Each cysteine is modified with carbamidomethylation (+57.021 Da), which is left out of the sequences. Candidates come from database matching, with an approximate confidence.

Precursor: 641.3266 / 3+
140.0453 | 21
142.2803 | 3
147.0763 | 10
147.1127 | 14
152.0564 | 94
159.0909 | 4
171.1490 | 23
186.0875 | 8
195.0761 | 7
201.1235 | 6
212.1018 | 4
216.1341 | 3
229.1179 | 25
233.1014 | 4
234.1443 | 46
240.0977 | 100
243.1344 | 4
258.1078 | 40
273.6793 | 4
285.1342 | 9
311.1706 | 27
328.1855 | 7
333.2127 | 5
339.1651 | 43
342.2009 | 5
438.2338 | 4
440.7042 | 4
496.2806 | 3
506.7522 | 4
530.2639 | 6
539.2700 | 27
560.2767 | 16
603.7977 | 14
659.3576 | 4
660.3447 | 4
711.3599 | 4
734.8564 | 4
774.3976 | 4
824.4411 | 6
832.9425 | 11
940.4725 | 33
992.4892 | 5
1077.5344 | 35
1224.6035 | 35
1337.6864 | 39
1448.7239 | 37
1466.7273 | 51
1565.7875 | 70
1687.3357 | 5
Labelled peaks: y1 +K 147.11; y2 +S 234.14; y3 +V 333.21; y4 +Y 496.28; y6 +SQ 711.36; y8 +TQ 940.47; y9 +H 1077.53; y9++ 539.27; y10 +F 1224.60; y11 +I 1337.69; y12 +E 1466.73; y13 +V 1565.79; y14++ +V 832.94; b2 +EQ 258.11; y2-H2O 216.13; y9-H2O++ 530.26; y10-H2O++ 603.80; y11-H2O++ 660.34; y12-H2O 1448.72; y13-H2O++ 774.40; b2-H2O 240.10; b3-H2O 339.17; b4-H2O 438.23; VE-CO internal 201.12; VE internal 229.12; EI internal 243.13; FH internal 285.13; VVE internal 328.19; VEI internal 342.20
Proposed peptide: EQVVEIFHTQSQYVSK 99%
Precursor error: -0.1 ppm
Bond coverage: 12 of 15
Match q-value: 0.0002
Source protein: Pre-mRNA-splicing factor SYF2 (CELE_K07A12.5, A0A0K3ATL3)
Residues: 71-86
Order not shown by the fragments: E1-Q2, T9-Q10, S11-Q12

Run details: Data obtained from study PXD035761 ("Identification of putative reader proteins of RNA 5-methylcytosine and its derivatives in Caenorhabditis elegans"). Species: Caenorhabditis elegans. The sample: material: whole worm lysate, RNA bait pulldown; time: gravid adult; medium: NGM plates with E. coli HB101. Enzyme: trypsin. Which instrument? Q Exactive. Multiply charged fragments may be listed at their singly charged m/z, since the data were charge-deconvoluted.